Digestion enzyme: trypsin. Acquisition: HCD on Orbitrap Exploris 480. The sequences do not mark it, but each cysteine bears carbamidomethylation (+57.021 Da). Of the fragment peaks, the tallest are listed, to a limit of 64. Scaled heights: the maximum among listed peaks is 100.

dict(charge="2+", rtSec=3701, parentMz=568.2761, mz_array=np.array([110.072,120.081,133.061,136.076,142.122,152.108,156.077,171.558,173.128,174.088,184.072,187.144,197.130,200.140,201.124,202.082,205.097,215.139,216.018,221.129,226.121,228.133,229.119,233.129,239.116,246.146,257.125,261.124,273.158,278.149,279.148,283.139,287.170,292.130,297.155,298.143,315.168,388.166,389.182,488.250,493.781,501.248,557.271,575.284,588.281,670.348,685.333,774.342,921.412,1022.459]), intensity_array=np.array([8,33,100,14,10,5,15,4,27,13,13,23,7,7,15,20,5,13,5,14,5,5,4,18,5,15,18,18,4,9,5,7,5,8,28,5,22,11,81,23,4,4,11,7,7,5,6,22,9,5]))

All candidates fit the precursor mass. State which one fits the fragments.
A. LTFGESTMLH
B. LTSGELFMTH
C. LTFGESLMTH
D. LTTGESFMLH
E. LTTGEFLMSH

C, namely LTFGESLMTH. Compare the matched b and y ions: 7 for A, 7 for B, 9 for C, 4 for D and 4 for E.

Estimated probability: 99%
Matched peaks: y1 at 156.077; y2 at 257.125; y3 at 388.166; y4 at 501.248; y5 at 588.281; y7 at 774.342; y8 at 921.412; y9 at 1022.459; b2 at 215.139; y2-18 at 239.116; b2-18 at 197.130; a2 at 187.144; H immonium at 110.072; F immonium at 120.081